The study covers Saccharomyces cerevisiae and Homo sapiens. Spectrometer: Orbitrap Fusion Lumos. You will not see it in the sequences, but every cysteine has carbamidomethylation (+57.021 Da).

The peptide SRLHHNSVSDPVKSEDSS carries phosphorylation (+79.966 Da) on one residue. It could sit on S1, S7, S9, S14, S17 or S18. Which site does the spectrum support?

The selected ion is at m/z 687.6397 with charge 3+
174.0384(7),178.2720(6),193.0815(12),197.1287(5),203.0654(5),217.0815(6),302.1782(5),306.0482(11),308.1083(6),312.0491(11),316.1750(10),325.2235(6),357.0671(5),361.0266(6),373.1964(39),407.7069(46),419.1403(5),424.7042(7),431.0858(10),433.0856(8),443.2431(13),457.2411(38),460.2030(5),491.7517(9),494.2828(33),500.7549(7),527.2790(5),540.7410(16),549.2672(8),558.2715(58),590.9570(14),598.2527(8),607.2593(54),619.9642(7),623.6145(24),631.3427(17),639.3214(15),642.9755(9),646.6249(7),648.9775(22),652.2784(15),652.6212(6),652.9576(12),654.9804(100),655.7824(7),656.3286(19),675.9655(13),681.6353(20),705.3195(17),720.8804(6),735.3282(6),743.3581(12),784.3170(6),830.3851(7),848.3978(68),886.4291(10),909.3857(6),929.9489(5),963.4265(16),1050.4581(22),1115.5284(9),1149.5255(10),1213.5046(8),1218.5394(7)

It is S7, and not S9, that fits y10 at 1050.4581 and y11 at 1149.5255. The signal assigned to b6++ at 373.1964, b4 at 494.2828 and b5 at 631.3427 is compatible with S7 and not with S1. With the modification on S7 there is a fit to b10++ at 607.2593, y8 at 848.3978 and y10 at 1050.4581; with it on S14 there is not. The peptide is SRLHHNS[+79.9663]VSDPVKSEDSS, with the modification on S7.

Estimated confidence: 99%
Explained peaks: 193.0815 [y2 +SS], 308.1083 [y3 +D], 652.2784 [y6 +KSE], 848.3978 [y8 +PV], 424.7042 [y8++], 963.4265 [y9 +D], 1050.4581 [y10 +S], 1149.5255 [y11 +V], 784.3170 [y14++ +HNS[+79.9663]], 909.3857 [y16++ +LH], 494.2828 [b4], 631.3427 [b5 +H], 316.1750 [b5++], 373.1964 [b6++ +N], 1213.5046 [b10], 607.2593 [b10++], 655.7824 [b11++ +P], 705.3195 [b12++ +V], 419.1403 [y4-H2O], 830.3851 [y8-H2O], 1218.5394 [y12-H3PO4], 735.3282 [y14-H3PO4++], 407.7069 [b7-H3PO4++], 457.2411 [b8-H3PO4++], 500.7549 [b9-H3PO4++], 540.7410 [b9-H2O++], 1115.5284 [b10-H3PO4], 558.2715 [b10-H3PO4++], 598.2527 [b10-H2O++], 656.3286 [b12-H3PO4++], 654.9804 [parent-H3PO4+++], 681.6353 [parent-H2O+++], 197.1287 [internal PV], 203.0654 [internal SD], 217.0815 [internal SE], 325.2235 [internal PVK], 460.2030 [internal KSED]